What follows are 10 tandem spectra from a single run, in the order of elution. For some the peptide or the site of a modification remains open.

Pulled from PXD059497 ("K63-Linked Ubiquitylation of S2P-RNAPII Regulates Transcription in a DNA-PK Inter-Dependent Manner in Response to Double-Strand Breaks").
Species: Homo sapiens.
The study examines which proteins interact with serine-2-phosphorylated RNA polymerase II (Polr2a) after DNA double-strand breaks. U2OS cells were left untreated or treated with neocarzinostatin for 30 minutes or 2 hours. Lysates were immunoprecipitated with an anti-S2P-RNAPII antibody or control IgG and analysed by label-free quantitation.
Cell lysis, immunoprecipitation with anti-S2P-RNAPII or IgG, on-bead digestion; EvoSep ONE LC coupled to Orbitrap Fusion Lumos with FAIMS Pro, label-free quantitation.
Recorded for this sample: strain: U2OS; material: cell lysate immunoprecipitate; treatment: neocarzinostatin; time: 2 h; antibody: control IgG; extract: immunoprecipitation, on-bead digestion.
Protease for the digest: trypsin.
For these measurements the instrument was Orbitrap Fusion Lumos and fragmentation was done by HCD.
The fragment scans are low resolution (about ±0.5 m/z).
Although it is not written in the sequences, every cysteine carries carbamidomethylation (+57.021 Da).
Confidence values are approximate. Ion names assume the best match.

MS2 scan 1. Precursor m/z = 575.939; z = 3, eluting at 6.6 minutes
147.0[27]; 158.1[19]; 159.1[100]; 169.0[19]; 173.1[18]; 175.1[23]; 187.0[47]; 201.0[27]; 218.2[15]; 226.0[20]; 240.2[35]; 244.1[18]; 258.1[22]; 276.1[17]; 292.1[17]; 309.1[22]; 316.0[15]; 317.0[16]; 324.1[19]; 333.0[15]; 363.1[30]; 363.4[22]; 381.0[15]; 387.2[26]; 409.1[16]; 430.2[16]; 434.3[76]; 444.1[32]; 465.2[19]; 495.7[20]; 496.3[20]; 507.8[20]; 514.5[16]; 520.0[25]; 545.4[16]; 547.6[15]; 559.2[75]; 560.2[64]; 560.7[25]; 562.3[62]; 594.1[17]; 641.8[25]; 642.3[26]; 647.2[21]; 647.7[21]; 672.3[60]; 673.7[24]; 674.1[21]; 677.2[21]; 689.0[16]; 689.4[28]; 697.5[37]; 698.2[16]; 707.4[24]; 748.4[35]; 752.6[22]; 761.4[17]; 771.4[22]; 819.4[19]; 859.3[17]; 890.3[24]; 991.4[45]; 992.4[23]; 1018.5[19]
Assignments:
* 175.1 = y1
* 276.1 = y2
* 363.1 = y3
* 434.3 = y4
* 562.3 = y5
* 677.2 = y6
* 748.4 = y7
* 991.4 = y9
* 496.3 = y9++
* 560.7 = y10++
* 641.8 = y11++
* 187.0 = b2
* 316.0 = b3
* 444.1 = b4
* 647.2 = b11++
* 158.1 = y1-NH3
* 258.1 = y2-H2O
* 169.0 = b2-H2O
* 159.1 = a2
* 992.4 = y9 isotope
Best match: N(deam)AEQYKDQADKASTR
Conf.: firm
Elemental formula: C70H112N22O29
Monoisotopic mass: 1724.7966 Da
Source protein: Myosin-9 (MYH9, P35579)
Taxon: Homo sapiens

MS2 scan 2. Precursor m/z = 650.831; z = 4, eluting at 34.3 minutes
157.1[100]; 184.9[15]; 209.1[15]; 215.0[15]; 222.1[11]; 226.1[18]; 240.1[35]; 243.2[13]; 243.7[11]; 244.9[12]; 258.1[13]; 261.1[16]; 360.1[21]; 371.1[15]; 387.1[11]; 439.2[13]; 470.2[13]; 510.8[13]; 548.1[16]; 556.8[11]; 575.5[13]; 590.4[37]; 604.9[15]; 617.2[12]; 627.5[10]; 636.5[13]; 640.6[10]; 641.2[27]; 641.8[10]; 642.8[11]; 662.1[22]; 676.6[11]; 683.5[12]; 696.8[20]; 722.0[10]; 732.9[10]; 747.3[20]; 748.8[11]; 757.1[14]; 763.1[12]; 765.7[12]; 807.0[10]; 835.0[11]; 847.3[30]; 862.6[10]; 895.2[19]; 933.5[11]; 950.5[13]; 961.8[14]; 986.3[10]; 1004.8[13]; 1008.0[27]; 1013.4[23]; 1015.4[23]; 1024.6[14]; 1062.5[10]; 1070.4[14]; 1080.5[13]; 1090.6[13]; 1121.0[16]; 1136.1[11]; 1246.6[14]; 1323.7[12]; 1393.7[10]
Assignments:
* 261.1 = y2
* 590.4 = y5
* 360.1 = y6++
* 765.7 = y13++
* 510.8 = y13+++
* 184.9 = b2
* 1070.4 = b9
* 243.2 = y2-H2O
* 157.1 = a2
* 696.8 = y12++ or b12++
Best match: AIEKLEEEQHALFARDEDLTNK selected as M+1
Conf.: tentative

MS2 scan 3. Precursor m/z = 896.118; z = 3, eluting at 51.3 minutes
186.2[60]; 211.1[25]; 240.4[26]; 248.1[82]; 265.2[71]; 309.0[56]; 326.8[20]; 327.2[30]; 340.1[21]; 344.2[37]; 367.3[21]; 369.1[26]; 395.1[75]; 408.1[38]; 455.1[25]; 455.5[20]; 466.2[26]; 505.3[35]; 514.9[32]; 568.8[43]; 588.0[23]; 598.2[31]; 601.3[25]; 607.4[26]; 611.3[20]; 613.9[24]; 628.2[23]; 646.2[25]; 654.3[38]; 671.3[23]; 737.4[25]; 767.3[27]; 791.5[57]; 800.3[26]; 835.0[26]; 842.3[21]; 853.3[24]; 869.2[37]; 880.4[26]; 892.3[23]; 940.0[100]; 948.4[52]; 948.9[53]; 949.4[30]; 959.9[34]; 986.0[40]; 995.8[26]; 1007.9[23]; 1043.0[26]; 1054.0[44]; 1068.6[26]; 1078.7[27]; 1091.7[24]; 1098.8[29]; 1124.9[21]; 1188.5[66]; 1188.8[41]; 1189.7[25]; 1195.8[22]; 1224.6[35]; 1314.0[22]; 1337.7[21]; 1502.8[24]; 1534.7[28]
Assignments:
* 248.1 = y2
* 395.1 = y3
* 791.5 = y7
* 1091.7 = y11
* 1188.5 = y12
* 1007.9 = y19++
* 1043.0 = y20++
* 344.2 = b4
* 601.3 = b6
* 869.2 = b17++
* 948.4 = b19++
* 327.2 = b4-NH3
* 455.1 = b5-H2O
* 654.3 = b7-H2O or y13-H2O++
Best match: GTGKEQAPLEMSMHPAASAPLSVFTK selected as M+1
Conf.: good
Elemental formula: C117H189N31O37S2
Monoisotopic mass: 2684.3302 Da
Source protein: Transcription initiation factor TFIID subunit 2 (TAF2, Q6P1X5)
Taxon: Homo sapiens

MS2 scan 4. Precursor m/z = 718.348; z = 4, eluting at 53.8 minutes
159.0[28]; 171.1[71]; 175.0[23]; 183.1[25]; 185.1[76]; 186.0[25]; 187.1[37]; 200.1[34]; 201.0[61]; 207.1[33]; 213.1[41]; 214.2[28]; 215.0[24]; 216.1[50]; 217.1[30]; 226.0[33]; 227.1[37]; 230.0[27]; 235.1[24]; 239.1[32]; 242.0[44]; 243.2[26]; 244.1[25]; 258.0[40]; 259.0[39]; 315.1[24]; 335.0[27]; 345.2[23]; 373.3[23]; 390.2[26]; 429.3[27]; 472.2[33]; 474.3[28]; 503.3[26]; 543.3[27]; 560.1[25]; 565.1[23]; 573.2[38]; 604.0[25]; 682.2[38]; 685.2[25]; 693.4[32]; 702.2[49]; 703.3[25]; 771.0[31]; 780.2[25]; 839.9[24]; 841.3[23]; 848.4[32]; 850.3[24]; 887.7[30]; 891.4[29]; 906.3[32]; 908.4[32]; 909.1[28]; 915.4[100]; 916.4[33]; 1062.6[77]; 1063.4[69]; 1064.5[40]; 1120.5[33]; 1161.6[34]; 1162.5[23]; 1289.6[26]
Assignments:
* 335.0 = y3
* 472.2 = y4
* 573.2 = y5
* 702.2 = y6
* 915.4 = y8
* 1062.6 = y9
* 1161.6 = y10
* 1289.6 = y11
* 171.1 = b2
* 258.0 = b3
* 908.4 = b24+++
* 685.2 = y6-NH3
* 230.0 = a3
* 703.3 = y6 isotope
* 916.4 = y8 isotope
* 1162.5 = y10 isotope
Best match: AVSFNKSESQEEMLQVFNVETHTSK selected as M+1
Conf.: firm
Elemental formula: C123H193N33O44S
Monoisotopic mass: 2868.3600 Da
Source protein: HEAT repeat-containing protein 1 (HEATR1, Q9H583)
Taxon: Homo sapiens

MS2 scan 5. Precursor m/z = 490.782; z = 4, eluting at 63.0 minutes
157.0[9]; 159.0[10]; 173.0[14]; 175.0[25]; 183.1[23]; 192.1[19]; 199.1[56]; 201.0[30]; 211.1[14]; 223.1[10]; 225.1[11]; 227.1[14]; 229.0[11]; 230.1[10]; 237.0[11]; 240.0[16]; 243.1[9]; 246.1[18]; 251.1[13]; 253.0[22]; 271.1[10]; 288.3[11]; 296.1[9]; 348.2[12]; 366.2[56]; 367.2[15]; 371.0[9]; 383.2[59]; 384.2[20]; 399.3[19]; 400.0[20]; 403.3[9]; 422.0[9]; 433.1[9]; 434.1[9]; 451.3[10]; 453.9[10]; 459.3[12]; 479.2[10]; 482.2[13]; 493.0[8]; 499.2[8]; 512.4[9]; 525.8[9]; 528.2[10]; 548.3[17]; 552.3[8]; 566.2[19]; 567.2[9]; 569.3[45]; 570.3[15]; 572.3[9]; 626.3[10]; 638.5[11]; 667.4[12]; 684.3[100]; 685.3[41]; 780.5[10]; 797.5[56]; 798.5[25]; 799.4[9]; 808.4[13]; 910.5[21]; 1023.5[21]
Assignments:
* 175.0 = y1
* 246.1 = y2
* 383.2 = y3
* 192.1 = y3++
* 482.2 = y4
* 569.3 = y5
* 684.3 = y6
* 399.3 = y7++
* 910.5 = y8
* 1023.5 = y9
* 512.4 = y9++
* 366.2 = b3
* 479.2 = b4
* 566.2 = b5
* 808.4 = b7
* 638.5 = b11++
* 157.0 = y1-H2O
* 552.3 = y5-NH3
* 211.1 = b2-H2O
* 548.3 = b5-H2O
* 201.0 = a2
* 797.5 = y14++ or y7
* 367.2 = b3 isotope
* 384.2 = y3 isotope
* 567.2 = b5 isotope
* 570.3 = y5 isotope
* 685.3 = y6 isotope
Best match: IDHLSIEKLLIDSVHAR selected as M+1
Conf.: firm
Elemental formula: C87H147N25O26
Monoisotopic mass: 1958.0949 Da
Source protein: Mediator of RNA polymerase II transcription subunit 14 (MED14, O60244)
Taxon: Homo sapiens

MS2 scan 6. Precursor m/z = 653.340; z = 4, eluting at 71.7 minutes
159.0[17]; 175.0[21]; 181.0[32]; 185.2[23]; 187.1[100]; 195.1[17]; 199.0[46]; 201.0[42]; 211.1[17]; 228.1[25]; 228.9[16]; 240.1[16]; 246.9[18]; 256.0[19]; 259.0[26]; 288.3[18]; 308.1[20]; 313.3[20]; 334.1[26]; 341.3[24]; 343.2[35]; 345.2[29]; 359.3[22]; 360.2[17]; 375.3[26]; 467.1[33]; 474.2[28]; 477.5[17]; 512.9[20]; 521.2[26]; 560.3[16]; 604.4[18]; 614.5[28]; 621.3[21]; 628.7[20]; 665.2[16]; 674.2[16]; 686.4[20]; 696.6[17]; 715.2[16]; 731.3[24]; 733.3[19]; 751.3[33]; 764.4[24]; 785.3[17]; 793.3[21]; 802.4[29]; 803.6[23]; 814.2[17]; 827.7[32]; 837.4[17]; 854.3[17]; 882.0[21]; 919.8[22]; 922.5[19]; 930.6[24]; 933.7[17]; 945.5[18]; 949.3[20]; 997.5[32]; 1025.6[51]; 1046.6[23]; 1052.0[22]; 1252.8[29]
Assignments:
* 175.0 = y1
* 288.3 = y2
* 474.2 = y4
* 621.3 = y5
* 375.3 = y6++
* 1025.6 = y8
* 1252.8 = y10
* 733.3 = y12++
* 827.7 = y22+++
* 715.2 = b7
* 802.4 = b8
* 1046.6 = b10
* 793.3 = b15++
* 604.4 = y5-NH3
* 199.0 = b2-H2O
* 343.2 = b4-H2O
* 785.3 = b8-NH3
Best match: ESGSEKPSEDVLVKVFEKFGEIR selected as M+1
Conf.: firm
Elemental formula: C116H185N29O39
Monoisotopic mass: 2608.3384 Da
Source protein: A-kinase anchor protein 17A (AKAP17A, Q02040)
Taxon: Homo sapiens

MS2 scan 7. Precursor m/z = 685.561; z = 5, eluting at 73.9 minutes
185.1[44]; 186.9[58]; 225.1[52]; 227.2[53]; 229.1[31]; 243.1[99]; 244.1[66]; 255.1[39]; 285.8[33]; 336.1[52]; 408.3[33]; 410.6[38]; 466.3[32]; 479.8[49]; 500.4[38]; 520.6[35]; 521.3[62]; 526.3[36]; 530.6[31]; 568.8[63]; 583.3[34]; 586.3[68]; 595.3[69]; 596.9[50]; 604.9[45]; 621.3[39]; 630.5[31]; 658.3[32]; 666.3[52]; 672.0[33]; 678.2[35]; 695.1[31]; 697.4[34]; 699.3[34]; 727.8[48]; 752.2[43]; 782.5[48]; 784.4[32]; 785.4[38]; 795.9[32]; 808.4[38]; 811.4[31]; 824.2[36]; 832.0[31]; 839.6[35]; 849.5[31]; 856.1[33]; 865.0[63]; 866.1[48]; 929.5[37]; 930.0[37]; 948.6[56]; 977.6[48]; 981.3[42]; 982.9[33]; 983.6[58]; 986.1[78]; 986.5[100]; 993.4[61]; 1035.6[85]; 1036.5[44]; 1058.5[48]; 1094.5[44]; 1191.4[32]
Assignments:
* 981.3 = y8
* 865.0 = y14++
* 929.5 = y15++
* 986.5 = y16++
* 1035.6 = y17++
* 243.1 = b2
Best match: NQKLLQAGEENQVLELLIHRDGEFQELMK selected as M+1
Conf.: good
Elemental formula: C149H244N42O48S
Monoisotopic mass: 3421.7664 Da
Source protein: Mediator of RNA polymerase II transcription subunit 4 (MED4, Q9NPJ6)
Taxon: Homo sapiens

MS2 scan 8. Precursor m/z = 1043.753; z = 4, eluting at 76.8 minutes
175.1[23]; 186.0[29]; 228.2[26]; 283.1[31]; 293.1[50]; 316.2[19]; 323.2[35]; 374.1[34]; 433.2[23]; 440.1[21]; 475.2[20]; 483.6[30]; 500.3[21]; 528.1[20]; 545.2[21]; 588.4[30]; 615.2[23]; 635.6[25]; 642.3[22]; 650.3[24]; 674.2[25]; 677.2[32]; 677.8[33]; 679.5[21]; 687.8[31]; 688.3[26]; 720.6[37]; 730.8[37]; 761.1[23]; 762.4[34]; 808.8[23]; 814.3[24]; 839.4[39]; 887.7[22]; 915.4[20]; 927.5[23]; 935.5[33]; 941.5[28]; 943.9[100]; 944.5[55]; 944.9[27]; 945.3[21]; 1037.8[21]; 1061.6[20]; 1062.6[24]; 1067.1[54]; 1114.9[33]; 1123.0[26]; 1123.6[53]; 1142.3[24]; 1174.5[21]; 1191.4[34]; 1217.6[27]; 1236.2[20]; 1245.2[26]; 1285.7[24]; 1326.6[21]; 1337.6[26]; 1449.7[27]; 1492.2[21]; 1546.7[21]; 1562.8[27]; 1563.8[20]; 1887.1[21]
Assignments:
* 475.2 = y4
* 588.4 = y5
* 1449.7 = y12
* 839.4 = y14++
* 944.5 = y16++
* 1067.1 = y18++
* 1123.6 = y19++
* 1326.6 = y22++
* 1492.2 = y25++
* 1061.6 = b9
* 687.8 = b12++
* 1174.5 = y10-NH3
* 283.1 = b3-H2O
* 545.2 = b5-NH3
* 915.4 = b8-H2O
* 1191.4 = b20++ or y10
Best match: ADNNFNKEQQNAFYEILNMPNLNEEQRN(deam)GFIQSLK
Conf.: tentative
Alternatives: ADNNFNKEQQNAFYEILNMPNLNEEQ(deam)RNGFIQSLK [speculative]; ADNNFNKEQQNAFYEILN(deam)MPNLNEEQRNGFIQSLK [speculative]
Positional isomers that this scan does not fully resolve.

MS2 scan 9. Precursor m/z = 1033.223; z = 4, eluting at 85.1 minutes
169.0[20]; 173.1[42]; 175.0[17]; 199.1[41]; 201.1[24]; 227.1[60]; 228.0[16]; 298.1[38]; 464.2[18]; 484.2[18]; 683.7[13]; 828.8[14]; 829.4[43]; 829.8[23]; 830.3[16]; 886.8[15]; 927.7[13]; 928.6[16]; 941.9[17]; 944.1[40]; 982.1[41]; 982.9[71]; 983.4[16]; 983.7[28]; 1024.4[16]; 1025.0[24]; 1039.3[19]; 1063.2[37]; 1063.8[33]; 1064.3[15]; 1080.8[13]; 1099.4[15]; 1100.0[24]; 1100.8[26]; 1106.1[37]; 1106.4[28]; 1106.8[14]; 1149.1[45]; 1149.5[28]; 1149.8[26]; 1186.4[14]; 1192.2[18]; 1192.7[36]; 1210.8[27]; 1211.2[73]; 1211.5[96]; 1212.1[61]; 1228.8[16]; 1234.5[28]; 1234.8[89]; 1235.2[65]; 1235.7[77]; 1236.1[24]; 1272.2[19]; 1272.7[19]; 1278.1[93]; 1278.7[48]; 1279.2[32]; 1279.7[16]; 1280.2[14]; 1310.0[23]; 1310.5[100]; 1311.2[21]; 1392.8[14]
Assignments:
* 175.0 = y1
* 464.2 = y4
* 1024.4 = y17++
* 944.1 = y25+++
* 982.1 = y26+++
* 1063.2 = y29+++
* 1106.1 = y30+++
* 1149.1 = y31+++
* 1192.2 = y32+++
* 1211.2 = y33+++
* 1234.8 = y34+++
* 1310.0 = y36+++
* 201.1 = b2
* 298.1 = b3
* 173.1 = a2
* 829.4 = b16++ or y14++
* 886.8 = b18++ or y15++
Best match: AEPEAGEEQAGDDRDSGGPVLQFDYEAVAN(deam)RLFEMASR selected as M+2
Conf.: tentative
Alternatives: AEPEAGEEQAGDDRDSGGPVLQFDYEAVANRLFEMASR selected as M+3 [tentative]
The extra dalton could be deamidation or an isotope peak.
Source protein: Ribosomal RNA processing protein 1 homolog A (RRP1, P56182)
Taxon: Homo sapiens

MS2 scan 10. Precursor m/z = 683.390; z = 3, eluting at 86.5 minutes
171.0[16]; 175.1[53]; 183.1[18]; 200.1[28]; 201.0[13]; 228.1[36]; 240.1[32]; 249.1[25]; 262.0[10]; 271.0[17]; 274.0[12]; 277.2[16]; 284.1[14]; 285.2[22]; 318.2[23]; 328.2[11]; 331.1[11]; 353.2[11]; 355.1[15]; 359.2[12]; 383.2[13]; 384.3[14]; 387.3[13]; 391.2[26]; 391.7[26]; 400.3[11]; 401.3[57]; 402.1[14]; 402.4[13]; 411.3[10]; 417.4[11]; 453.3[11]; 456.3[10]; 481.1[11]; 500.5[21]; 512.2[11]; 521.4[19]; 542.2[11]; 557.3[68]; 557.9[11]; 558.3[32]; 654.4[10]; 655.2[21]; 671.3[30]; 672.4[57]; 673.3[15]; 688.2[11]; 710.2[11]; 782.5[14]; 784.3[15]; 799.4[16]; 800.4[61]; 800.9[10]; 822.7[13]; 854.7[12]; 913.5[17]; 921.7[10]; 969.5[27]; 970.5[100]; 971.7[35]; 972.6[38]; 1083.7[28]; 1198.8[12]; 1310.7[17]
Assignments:
* 175.1 = y1
* 401.3 = y3
* 500.5 = y4
* 557.3 = y5
* 672.4 = y6
* 800.4 = y7
* 913.5 = y8
* 970.5 = y9
* 1083.7 = y10
* 542.2 = y10++
* 1310.7 = y12
* 384.3 = y3-NH3
* 654.4 = y6-H2O
* 782.5 = y7-H2O
* 240.1 = b3-H2O
* 673.3 = y6 isotope
* 971.7 = y9 isotope
Best match: GSIGFLYLNIGLQN(deam)GVLLR
Conf.: good
Elemental formula: C95H154N24O26
Monoisotopic mass: 2047.1466 Da
Source protein: Splicing factor 3B subunit 3 (SF3B3, Q15393)
Taxon: Homo sapiens